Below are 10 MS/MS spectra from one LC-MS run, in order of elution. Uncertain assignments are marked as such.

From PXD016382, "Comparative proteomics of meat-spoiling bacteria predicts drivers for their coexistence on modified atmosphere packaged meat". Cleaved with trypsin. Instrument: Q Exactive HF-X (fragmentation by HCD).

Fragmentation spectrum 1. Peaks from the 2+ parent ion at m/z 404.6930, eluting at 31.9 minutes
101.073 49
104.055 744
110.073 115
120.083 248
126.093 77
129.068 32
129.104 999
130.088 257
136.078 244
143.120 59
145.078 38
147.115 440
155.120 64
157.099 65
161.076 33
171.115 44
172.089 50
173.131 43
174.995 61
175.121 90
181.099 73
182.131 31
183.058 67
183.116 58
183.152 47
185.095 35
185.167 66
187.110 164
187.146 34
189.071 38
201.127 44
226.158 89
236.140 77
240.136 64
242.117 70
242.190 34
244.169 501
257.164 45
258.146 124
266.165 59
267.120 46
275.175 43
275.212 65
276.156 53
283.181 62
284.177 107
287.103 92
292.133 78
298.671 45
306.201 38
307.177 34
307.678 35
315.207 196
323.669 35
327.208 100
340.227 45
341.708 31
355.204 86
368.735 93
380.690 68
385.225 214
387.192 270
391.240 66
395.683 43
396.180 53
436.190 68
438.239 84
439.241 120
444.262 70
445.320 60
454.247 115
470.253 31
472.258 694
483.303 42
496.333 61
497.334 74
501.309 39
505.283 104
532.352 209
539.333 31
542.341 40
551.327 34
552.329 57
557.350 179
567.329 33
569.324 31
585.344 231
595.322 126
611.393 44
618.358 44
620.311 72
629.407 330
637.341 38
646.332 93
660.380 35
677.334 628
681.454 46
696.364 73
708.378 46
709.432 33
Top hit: MGDNFPK
Probability correct: 0.99
Molecular formula: C35H53N9O11S | Calculated mass: 807.3585 Da | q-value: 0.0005 | Source protein: 6-phospho-beta-glucosidase (RAK27_12910, A0AAW9K7Z4) | Species: Carnobacterium maltaromaticum | Measured neutral mass: 807.371 Da
Peak labels:
- 129.104: y1-H2O
- 104.055: imm M
- 677.334: y6
- 244.169: y2
- 147.115: y1
- 130.088: y1-NH3
- 120.083: imm F
- 505.283: y4
- 287.103: int(GDN)
- 226.158: y2-H2O
- 620.311: y5
- 391.240: y3
- 396.180: parent-NH3++
- 395.683: parent-H2O++
- 189.071: b2
- 161.076: a2
Likely co-fragmented peptide: RIDSLPSGLKK, 3+, precursor 405.25. Ions: y2 275.212, b3 385.225, y4 445.320, b4 472.258, y5 532.352, b5 585.344, y6 629.407

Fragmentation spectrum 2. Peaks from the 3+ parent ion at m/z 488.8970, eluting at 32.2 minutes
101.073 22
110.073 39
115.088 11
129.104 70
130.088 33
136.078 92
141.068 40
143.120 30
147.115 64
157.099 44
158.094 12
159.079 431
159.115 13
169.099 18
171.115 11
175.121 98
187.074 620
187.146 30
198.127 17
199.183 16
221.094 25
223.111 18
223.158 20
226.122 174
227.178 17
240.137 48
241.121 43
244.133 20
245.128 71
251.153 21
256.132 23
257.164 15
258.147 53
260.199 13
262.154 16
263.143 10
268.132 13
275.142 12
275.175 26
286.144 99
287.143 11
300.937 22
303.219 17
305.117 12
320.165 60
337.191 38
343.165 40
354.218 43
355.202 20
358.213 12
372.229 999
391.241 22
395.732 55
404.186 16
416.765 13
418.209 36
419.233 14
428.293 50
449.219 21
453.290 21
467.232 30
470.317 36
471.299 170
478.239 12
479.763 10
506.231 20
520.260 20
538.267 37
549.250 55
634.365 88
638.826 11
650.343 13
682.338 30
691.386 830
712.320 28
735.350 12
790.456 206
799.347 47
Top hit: HIDTAQSYMNER
Probability correct: 0.90
Molecular formula: C60H93N19O22S | Calculated mass: 1463.6463 Da | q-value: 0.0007 | Source protein: Aldo/keto reductase (RAK27_09680, A0AAW9K415) | Species: Carnobacterium maltaromaticum | Measured neutral mass: 1463.669 Da
Peak labels:
- 175.121: y1
- 136.078: imm Y
- 549.250: y4
- 799.347: y6
- 110.073: imm H
- 538.267: b5
- 418.209: y3
- 467.232: b4
- 712.320: y5
- 101.073: imm Q
- 449.219: b4-H2O
- 251.153: b2
- 520.260: b5-H2O
- 223.158: a2
- 158.094: y1-NH3
- 735.350: b7-H2O
- 287.143: y2-NH3

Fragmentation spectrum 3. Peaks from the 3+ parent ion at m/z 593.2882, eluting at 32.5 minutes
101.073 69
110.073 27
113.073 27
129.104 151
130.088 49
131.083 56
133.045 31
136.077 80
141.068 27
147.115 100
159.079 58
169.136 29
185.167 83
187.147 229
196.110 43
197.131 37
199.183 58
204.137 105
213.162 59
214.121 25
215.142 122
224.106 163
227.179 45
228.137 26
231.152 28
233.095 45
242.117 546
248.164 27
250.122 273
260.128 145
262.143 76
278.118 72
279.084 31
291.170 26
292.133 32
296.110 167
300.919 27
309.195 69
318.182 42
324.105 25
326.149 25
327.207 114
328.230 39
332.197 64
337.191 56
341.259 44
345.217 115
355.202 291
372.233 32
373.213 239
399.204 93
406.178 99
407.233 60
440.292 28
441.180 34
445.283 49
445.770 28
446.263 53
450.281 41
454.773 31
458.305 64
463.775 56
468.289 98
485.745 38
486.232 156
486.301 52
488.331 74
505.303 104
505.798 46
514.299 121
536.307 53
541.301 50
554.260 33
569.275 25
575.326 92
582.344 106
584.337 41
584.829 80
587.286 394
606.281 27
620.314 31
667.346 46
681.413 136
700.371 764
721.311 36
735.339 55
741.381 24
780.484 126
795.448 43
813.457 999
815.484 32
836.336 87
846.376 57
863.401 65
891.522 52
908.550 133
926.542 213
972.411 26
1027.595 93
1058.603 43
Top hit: KVIFPNNEDDSNEEK
Probability correct: 0.99
Molecular formula: C75H116N20O30 | Calculated mass: 1776.8166 Da | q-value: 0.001 | Source protein: CamS family sex pheromone protein (RAK27_08380, A0AAW9K4Q2) | Species: Carnobacterium maltaromaticum | Measured neutral mass: 1776.843 Da
Peak labels:
- 587.286: parent-H2O+++
- 129.104: y1-H2O
- 260.128: y4++
- 681.413: b6-H2O
- 147.115: y1
- 836.336: y7
- 488.331: b4
- 130.088: y1-NH3
- 341.259: b3
- 721.311: y6
- 606.281: y5
- 326.149: int(PNN)

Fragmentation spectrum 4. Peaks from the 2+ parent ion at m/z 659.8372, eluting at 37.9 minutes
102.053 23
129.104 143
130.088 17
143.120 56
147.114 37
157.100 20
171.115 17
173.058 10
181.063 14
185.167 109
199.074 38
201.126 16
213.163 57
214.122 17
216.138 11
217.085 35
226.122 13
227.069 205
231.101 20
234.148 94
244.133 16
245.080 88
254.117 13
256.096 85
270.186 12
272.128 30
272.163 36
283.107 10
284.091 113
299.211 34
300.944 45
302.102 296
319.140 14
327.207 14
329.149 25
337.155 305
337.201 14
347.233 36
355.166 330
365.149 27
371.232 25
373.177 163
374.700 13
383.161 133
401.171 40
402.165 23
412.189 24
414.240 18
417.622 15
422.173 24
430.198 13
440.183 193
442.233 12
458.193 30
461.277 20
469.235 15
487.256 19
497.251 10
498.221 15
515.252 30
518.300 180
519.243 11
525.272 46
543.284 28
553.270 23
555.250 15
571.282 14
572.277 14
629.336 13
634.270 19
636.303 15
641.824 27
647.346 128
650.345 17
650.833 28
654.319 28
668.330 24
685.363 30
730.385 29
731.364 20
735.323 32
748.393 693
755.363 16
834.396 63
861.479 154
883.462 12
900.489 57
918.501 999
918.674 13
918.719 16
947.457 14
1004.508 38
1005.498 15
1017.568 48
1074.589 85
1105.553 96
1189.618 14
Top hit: EDGVGITEGNLSK
Probability correct: 0.99
Molecular formula: C54H91N15O23 | Calculated mass: 1317.6412 Da | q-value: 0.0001 | Source protein: BMP family protein (RAK27_06530, A0AAW9JUP6) | Species: Carnobacterium maltaromaticum | Measured neutral mass: 1317.660 Da
Peak labels:
- 918.501: y9
- 748.393: y7
- 302.102: b3
- 227.069: b2-H2O
- 440.183: b5-H2O
- 518.300: y5
- 373.177: a4
- 861.479: y8
- 129.104: y1-H2O
- 383.161: b4-H2O
- 647.346: y6
- 284.091: b3-H2O
- 234.148: y2
- 245.080: b2
- 1074.589: y11
- 900.489: y9-H2O
- 143.120: int(GI-CO)
- 1017.568: y10
- 401.171: b4
- 147.114: y1
- 272.163: int(GIT)
- 347.233: y3
- 217.085: a2
- 272.128: int(DGV)
- 458.193: b5
- 730.385: y7-H2O
- 650.833: parent-H2O++
- 654.319: b7-H2O
- 543.284: a6
- 329.149: int(DGVG)
- 371.232: int(VGIT)
- 402.165: int(TEGN)
- 553.270: b6-H2O
- 461.277: y4
- 731.364: y7-NH3
- 157.100: int(GV)
- 231.101: int(TE)
- 171.115: int(GI)
- 130.088: y1-NH3
- 214.122: int(GVG)
- 201.126: int(LS)
- 327.207: int(GVGI)
- 571.282: b6
- 1189.618: y12
- 430.198: a5
- 629.336: y6-H2O
- 374.700: y7++
- 270.186: int(VGI)
- 216.138: y2-H2O
- 173.058: int(DG)

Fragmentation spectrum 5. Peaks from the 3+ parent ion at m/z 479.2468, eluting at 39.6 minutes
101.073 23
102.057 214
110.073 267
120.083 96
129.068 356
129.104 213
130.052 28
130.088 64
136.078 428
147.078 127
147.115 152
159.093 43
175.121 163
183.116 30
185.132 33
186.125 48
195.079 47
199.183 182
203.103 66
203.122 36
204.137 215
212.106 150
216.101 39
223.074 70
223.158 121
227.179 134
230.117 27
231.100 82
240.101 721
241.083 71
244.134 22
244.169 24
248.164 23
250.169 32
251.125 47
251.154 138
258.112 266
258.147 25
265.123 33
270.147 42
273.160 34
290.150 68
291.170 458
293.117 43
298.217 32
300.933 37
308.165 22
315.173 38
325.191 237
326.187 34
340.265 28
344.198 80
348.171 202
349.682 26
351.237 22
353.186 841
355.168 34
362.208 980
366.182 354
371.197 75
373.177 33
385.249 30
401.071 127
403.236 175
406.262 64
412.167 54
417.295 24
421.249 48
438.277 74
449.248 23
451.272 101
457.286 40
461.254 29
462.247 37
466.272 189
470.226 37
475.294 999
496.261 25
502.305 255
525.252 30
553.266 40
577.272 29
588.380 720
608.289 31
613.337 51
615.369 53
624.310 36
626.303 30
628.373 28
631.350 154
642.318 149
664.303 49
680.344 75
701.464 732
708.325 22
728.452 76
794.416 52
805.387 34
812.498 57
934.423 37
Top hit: KDEPTAYEVLDR
Probability correct: 0.90
Molecular formula: C62H98N16O23 | Calculated mass: 1434.6991 Da | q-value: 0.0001 | Source protein: Glycine betaine ABC transporter substrate-binding protein (RAK27_16960, A0AAW9K3H3) | Species: Carnobacterium maltaromaticum | Measured neutral mass: 1434.719 Da
Peak labels:
- 136.078: imm Y
- 502.305: y4
- 102.057: imm E
- 403.236: y3
- 175.121: y1
- 631.350: y5
- 642.318: b6
- 290.150: y2
- 794.416: y6
- 613.337: y5-H2O
- 553.266: b5-H2O
- 470.226: b4
- 934.423: b8
- 624.310: b6-H2O
- 805.387: b7
- 355.168: b3-H2O
- 373.177: b3
- 244.134: b2

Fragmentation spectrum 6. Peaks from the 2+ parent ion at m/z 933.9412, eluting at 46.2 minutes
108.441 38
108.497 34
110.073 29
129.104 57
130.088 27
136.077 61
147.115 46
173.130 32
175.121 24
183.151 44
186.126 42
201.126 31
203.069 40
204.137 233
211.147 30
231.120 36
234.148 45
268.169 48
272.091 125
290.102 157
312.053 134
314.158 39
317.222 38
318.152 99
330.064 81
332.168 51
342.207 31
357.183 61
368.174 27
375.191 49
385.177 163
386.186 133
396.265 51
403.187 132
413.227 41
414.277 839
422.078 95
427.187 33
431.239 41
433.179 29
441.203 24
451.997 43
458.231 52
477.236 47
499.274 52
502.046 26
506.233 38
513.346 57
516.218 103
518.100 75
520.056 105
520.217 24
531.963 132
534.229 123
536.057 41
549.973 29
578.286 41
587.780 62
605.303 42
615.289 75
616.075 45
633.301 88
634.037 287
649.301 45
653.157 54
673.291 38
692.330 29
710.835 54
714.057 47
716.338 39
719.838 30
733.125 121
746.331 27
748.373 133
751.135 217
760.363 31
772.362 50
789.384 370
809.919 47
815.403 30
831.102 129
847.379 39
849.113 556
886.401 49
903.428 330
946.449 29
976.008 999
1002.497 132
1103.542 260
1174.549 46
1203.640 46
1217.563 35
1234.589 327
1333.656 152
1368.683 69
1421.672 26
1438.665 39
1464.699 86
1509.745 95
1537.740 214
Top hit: SDSIMVMTVNPNTNESK
Probability correct: 0.99
Molecular formula: C75H127N21O30S2 | Calculated mass: 1865.8499 Da | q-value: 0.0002 | Source protein: LCP family protein (RAK27_08150, A0AAW9K4K3) | Species: Carnobacterium maltaromaticum | Measured neutral mass: 1865.868 Da
Peak labels:
- 789.384: y7
- 903.428: y8
- 1234.589: y11
- 1103.542: y10
- 385.177: b4-H2O
- 290.102: b3
- 1333.656: y12
- 403.187: b4
- 1002.497: y9
- 272.091: b3-H2O
- 534.229: b5
- 516.218: b5-H2O
- 633.301: b6
- 1464.699: y13
- 615.289: b6-H2O
- 129.104: y1-H2O
- 332.168: int(SIM)
- 772.362: y7-NH3
- 886.401: y8-NH3
- 375.191: a4
- 477.236: y4
- 147.115: y1
- 234.148: y2
- 605.303: a6
- 578.286: y5
- 431.239: int(SIMV)
- 203.069: b2
- 847.379: b8-H2O
- 314.158: int(SIM-H2O)
- 506.233: a5
- 1217.563: y11-NH3
- 946.449: b9-H2O
- 692.330: y6
- 130.088: y1-NH3
- 746.331: b7-H2O

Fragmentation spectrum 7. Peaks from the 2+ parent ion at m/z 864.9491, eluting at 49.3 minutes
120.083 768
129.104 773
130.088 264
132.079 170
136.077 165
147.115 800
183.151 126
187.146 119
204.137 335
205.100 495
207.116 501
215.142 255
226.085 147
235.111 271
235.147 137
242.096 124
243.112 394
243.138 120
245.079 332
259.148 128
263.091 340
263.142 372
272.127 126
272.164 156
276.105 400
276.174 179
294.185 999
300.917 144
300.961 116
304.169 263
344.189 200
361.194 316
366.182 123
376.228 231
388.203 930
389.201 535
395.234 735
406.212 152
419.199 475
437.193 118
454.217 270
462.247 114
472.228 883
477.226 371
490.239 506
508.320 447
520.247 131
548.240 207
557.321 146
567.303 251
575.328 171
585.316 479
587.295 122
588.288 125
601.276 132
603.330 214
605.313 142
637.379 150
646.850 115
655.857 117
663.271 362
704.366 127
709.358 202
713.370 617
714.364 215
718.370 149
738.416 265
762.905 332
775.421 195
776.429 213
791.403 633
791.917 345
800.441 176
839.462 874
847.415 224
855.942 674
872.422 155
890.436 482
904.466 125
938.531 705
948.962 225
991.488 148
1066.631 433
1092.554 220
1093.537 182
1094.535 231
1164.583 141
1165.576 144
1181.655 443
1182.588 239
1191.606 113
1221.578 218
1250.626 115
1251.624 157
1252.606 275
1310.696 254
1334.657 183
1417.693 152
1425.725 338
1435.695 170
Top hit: FGVDEDKVTTELTFK
Probability correct: 0.99
Molecular formula: C78H121N17O27 | Calculated mass: 1727.8618 Da | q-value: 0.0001 | Source protein: Acyl carrier protein (acpP, A0AAW9JU59) | Species: Carnobacterium maltaromaticum | Measured neutral mass: 1727.884 Da
Peak labels:
- 294.185: y2
- 839.462: y7
- 147.115: y1
- 129.104: y1-H2O
- 120.083: imm F
- 395.234: y3
- 938.531: y8
- 855.942: parent-H2O++
- 791.403: y14++
- 713.370: y12++
- 205.100: b2
- 890.436: b8
- 419.199: b4
- 508.320: y4
- 1181.655: y10
- 1066.631: y9
- 663.271: b6
- 1425.725: y12
- 245.079: int(DE)
- 762.905: y13++
- 738.416: y6
- 130.088: y1-NH3
- 304.169: b3
- 215.142: int(LT)
- 1310.696: y11
- 1221.578: b11
- 548.240: b5
- 709.358: b13-H2O++
- 344.189: int(TEL)
- 1334.657: b12
- 276.174: a3
- 1435.695: b13
- 872.422: b8-H2O
- 1417.693: b13-H2O
- 718.370: b13++
- 991.488: b9
- 520.247: a5
- 704.366: y12-H2O++
- 272.127: int(GVD)
- 243.138: int(EL)
- 187.146: int(LT-CO)
- 655.857: y11++
- 646.850: y11-H2O++

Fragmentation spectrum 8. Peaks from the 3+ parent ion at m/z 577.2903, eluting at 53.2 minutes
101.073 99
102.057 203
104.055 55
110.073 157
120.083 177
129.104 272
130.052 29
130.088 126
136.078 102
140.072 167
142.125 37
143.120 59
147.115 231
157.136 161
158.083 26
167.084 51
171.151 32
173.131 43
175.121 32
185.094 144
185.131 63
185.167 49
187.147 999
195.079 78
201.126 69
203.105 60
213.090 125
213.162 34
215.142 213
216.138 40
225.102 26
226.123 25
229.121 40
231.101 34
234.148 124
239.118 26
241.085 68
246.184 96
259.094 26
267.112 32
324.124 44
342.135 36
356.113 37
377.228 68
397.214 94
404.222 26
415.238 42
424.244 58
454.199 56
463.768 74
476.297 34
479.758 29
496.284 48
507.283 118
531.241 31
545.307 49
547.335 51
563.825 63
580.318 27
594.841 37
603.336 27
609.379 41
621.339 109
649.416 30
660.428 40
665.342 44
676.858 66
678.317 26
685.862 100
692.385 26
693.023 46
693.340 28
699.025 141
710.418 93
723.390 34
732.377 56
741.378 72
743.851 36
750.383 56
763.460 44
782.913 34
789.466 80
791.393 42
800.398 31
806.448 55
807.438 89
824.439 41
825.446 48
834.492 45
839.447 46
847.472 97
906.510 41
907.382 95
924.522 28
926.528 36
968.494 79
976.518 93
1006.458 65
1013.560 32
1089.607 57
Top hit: ETEEDLSHELAVMVK
Probability correct: 0.99
Molecular formula: C73H120N18O28S | Calculated mass: 1728.8240 Da | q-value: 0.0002 | Measured neutral mass: 1728.849 Da
Peak labels:
- 129.104: y1-H2O
- 147.115: y1
- 102.057: a1
- 110.073: imm H
- 130.088: y1-NH3
- 213.090: b2-H2O
- 507.283: y9++
- 621.339: y11++
- 685.862: y12++
- 246.184: y2
- 789.466: y7
- 463.768: y8++
- 741.378: y13-H2O++
- 377.228: y3
- 676.858: y12-H2O++
- 563.825: y10++
- 203.105: a2
- 750.383: y13++
- 104.055: imm M
- 547.335: y5
- 926.528: y8
- 342.135: b3-H2O
- 231.101: b2
- 476.297: y4
- 1013.560: y9

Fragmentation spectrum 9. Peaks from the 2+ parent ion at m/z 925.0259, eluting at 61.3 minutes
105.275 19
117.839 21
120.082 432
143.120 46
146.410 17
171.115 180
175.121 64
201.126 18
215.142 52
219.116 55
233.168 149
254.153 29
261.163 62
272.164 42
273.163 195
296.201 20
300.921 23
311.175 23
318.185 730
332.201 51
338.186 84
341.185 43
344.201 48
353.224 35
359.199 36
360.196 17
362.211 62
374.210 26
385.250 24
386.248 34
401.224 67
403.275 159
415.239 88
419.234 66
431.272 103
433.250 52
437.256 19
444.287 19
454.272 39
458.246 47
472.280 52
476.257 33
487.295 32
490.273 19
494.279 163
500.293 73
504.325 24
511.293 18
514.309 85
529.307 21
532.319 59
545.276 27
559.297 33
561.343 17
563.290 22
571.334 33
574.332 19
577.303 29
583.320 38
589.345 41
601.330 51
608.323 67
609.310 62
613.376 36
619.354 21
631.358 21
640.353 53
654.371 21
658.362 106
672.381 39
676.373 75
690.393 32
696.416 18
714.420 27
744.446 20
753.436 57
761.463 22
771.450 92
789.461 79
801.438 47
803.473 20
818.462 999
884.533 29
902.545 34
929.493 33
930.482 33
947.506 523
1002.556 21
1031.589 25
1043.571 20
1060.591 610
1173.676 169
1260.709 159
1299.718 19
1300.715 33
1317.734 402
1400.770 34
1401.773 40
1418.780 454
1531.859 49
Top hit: VAFITGSLLEPINGVYR
Probability correct: 0.99
Molecular formula: C86H137N21O24 | Calculated mass: 1848.0145 Da | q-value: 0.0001 | Source protein: Catabolite control protein A (ccpA, A0AAW9K3S8) | Species: Carnobacterium maltaromaticum | Measured neutral mass: 1848.037 Da
Peak labels:
- 818.462: y7
- 318.185: b3
- 1060.591: y9
- 947.506: y8
- 1418.780: y13
- 120.082: imm F
- 1317.734: y12
- 171.115: b2
- 1173.676: y10
- 494.279: y4
- 403.275: a4
- 1260.709: y11
- 233.168: int(FI-CO)
- 658.362: b7-H2O
- 431.272: b4
- 771.450: b8-H2O
- 514.309: b5-H2O
- 338.186: y2
- 789.461: b8
- 676.373: b7
- 608.323: y5
- 419.234: int(FITG)
- 175.121: y1
- 261.163: int(FI)
- 362.211: int(FIT)
- 532.319: b5
- 219.116: int(AF)
- 433.250: int(AFIT)
- 215.142: int(IT)
- 332.201: int(AFI)
- 1531.859: y14
- 344.201: int(FIT-H2O)
- 801.438: y7-NH3
- 143.120: a2
- 272.164: int(ITG)
- 589.345: b6
- 1401.773: y13-H2O isotope
- 359.199: int(ITGS)
- 1400.770: y13-H2O
- 902.545: b9
- 929.493: y8-H2O
- 930.482: y8-NH3
- 571.334: b6-H2O
- 1300.715: y12-NH3
- 884.533: b9-H2O
- 254.153: int(ITG-H2O)
- 1031.589: b10
- 504.325: a5
- 761.463: a8
- 1043.571: y9-NH3
- 437.256: y3
- 1299.718: y12-H2O
- 201.126: int(SL)
- 561.343: a6

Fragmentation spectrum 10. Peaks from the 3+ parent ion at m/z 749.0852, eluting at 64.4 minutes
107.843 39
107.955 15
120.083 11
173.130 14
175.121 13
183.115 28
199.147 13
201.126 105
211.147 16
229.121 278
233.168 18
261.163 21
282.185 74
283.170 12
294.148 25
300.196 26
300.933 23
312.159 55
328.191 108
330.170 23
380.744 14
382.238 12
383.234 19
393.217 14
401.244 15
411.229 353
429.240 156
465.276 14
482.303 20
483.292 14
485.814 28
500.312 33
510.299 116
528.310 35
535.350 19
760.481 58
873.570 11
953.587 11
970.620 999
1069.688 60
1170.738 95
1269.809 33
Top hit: LFVQDEDLASTILAELDKPK
Probability correct: 0.60
Measured neutral mass: 2244.234 Da
Peak labels:
- 261.163: b2
- 233.168: a2
- 120.083: imm F